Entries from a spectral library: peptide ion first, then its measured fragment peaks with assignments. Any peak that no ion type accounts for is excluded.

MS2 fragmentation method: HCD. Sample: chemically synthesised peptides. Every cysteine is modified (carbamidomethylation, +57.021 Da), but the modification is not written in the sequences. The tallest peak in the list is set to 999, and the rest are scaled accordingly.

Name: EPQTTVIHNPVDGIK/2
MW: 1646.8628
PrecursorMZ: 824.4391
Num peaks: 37
101.070 11 immonium Q
129.102 15 y1-18
147.113 40 y1
317.219 75 y3
337.150 41 b3-18
355.160 11 b3
432.245 30 y4
438.198 19 b4-18
539.248 19 b5-18
596.841 12 y11^2
628.367 71 y6
638.317 22 b6-18
647.365 28 y12^2
656.323 13 b6
685.842 10 b13-18^2
702.387 11 y13-18^2
702.886 31 y13-17^2
711.395 32 y13^2
742.410 61 y7
750.911 14 y14-18^2
751.398 24 b14^2
759.918 91 y14^2
769.418 11 b7
815.434 999 p-18^2
879.469 119 y8
888.464 24 b8-18
906.473 25 b8
975.513 13 y9-17
992.551 115 y9
1002.501 40 b9-18
1020.518 19 b9
1091.623 53 y10
1192.672 39 y11
1293.717 35 y12
1314.650 16 b12-17
1370.661 20 b13-18
1483.751 20 b14-18
Est. probability: 99%

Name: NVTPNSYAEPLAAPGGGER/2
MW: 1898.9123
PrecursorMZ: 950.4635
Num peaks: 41
136.076 23 immonium Y
169.097 33 int(AP)
175.119 68 y1
184.109 37 int(PN-28)
186.124 207 a2
197.092 45 b2-17
199.108 31 int(TP)
202.082 23 int(NS)
212.103 159 int(PN)
214.119 205 b2
281.124 83 int(PNS-18)
282.180 24 int(PLA)
298.140 53 b3-17
299.135 185 int(PNS)
315.166 82 b3
347.136 20 int(NSY-18)
353.218 25 int(PLAA)
365.145 25 int(NSY)
398.167 39 int(PGGGE)
400.183 33 int(TPNS)
462.198 45 int(PNSY)
475.226 22 y5
533.234 45 int(PNSYA)
555.253 117 y6-17
572.279 427 y6
626.287 42 y7-17
643.317 183 y7
662.278 55 int(PNSYAE)
714.353 130 y8
827.437 41 y9
906.479 21 y10-18
907.466 45 y10-17
924.490 999 y10
1035.523 42 y11-18
1053.532 196 y11
1124.570 284 y12
1287.632 105 y13
1374.662 99 y14
1488.719 39 y15
1568.726 27 y16-17
1585.763 229 y16
Est. probability: 99%

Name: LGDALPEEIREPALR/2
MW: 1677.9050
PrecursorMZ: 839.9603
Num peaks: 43
175.119 228 y1
227.102 27 int(PE)
244.093 38 int(GDA)
286.139 119 b3
288.203 20 y2
298.140 19 int(EPA)
329.182 87 a4
356.146 25 int(PEE)
357.177 223 b4
427.765 86 y7^2
439.266 15 y4-17
442.266 110 a5
456.293 323 y4
470.260 54 b5
492.287 65 y8^2
585.339 35 y5
596.821 100 y10-17^2
605.333 189 y10^2
661.872 52 y11^2
697.394 999 y12^2
724.411 27 y6-17
746.400 28 y13-17^2
754.906 76 y13^2
783.413 25 y14^2
825.403 18 b8
830.954 77 p-18^2
831.454 89 p-17^2
837.496 38 y7-17
854.520 42 y7
938.492 19 b9
966.541 30 y8-17
983.554 14 y8
1094.597 38 b10
1095.577 42 y9-17
1191.648 20 y10-18
1192.633 333 y10-17
1195.638 65 a11
1209.659 80 y10
1223.627 152 b11
1305.716 18 y11-17
1391.717 15 b13
1476.815 49 a14
1504.805 81 b14
Est. probability: 99%

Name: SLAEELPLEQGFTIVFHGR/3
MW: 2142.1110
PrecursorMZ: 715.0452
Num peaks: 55
120.081 58 immonium F
173.093 75 int(AE-28)
173.129 820 a2
175.120 35 y1
183.149 185 int(LP-28)
185.128 27 int(LA)
201.088 261 int(AE)
201.123 500 b2
211.144 184 int(LP)
215.139 45 int(TI)
232.140 112 y2
243.136 40 int(EL)
254.149 31 b3-18
259.092 82 int(EE)
272.160 186 b3
330.129 327 int(AEE)
340.186 195 int(ELP)
354.166 26 int(EEL-18)
369.200 141 y3
372.177 38 int(EEL)
383.191 55 b4-18
401.204 62 b4
443.210 62 int(LAEE)
468.246 122 int(PLEQ)
512.231 64 b5-18
516.268 280 y4
525.265 28 int(PLEQG)
530.244 89 b5
572.804 33 y10-17^2
598.312 32 y5-17
615.336 245 y5
625.319 36 b6-18
636.828 34 y11-18^2
637.325 36 y11-17^2
643.329 41 b6
645.832 82 y11^2
672.340 38 int(PLEQGF)
702.374 50 y12^2
728.422 119 y6
741.897 89 y13-18^2
742.391 123 y13-17^2
750.902 999 y13^2
807.443 202 y14^2
829.469 248 y7
862.958 28 y15-18^2
936.491 31 y16^2
936.993 39 y16^2 M+1
972.005 76 y17^2
976.537 111 y8
1033.558 325 y9
1144.594 35 y10-17
1161.615 228 y10
1290.664 164 y11
1403.734 59 y12
1500.800 168 y13
Est. probability: 99%

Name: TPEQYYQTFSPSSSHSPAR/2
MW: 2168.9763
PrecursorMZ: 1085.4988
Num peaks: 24
175.118 159 y1
199.107 147 b2
227.102 131 int(PE)
292.127 150 int(QY)
328.146 132 b3
343.208 256 y3
430.239 328 y4
439.179 133 b4-17
455.190 168 int(QYY)
456.207 356 b4
518.221 104 int(PEQY)
567.301 96 y5
591.275 342 a5
619.266 240 b5
782.330 176 b6
925.448 999 y9
1012.477 986 y10
1076.475 258 p-18^2
1159.548 732 y11
1260.602 713 y12
1371.625 220 y13-17
1388.635 660 y13
1551.724 710 y14
1714.760 296 y15
Est. probability: 99%